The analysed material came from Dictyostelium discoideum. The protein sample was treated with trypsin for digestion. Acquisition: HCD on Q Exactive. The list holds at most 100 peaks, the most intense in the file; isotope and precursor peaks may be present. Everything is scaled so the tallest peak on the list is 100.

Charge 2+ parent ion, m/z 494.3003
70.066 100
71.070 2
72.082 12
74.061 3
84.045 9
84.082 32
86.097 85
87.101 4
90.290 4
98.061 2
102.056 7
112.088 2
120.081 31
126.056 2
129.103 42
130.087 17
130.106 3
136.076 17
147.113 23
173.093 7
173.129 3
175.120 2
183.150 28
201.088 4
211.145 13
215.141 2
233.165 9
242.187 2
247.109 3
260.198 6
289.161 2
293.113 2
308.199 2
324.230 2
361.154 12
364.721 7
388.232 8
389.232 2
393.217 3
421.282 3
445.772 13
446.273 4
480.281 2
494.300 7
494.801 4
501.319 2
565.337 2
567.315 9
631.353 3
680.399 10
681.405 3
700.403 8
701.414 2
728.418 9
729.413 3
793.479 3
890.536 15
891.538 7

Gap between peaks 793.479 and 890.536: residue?
That is a gap of 97.057, so it matches proline (P) (residue mass 97.053).

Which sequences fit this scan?
PPILSGYLK
Match confidence: very high

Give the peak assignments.
147.113 y1 | 260.198 y2 | 480.281 y4 | 567.315 y5 | 680.399 y6 | 793.479 y7 | 890.536 y8 | 445.772 y8(2+) | 308.199 b3 | 421.282 b4 | 565.337 b6 | 129.103 y1-H2O | 130.087 y1-NH3 | 242.187 y2-H2O | 494.300 p(2+) | 183.150 int PI-CO | 211.145 int PI | 324.230 int PIL | 70.066 imm(P) | 84.082 imm(K-NH3) | 86.097 imm(L/I) | 136.076 imm(Y) | 71.070 imm(P) iso1 | 87.101 imm(L/I) iso1 | 130.106 y1-H2O iso1 | 446.273 y8(2+) iso1 | 494.801 p(2+) iso1 | 681.405 y6 iso1 | 891.538 y8 iso1

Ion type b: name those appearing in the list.
b3, b4 and b6.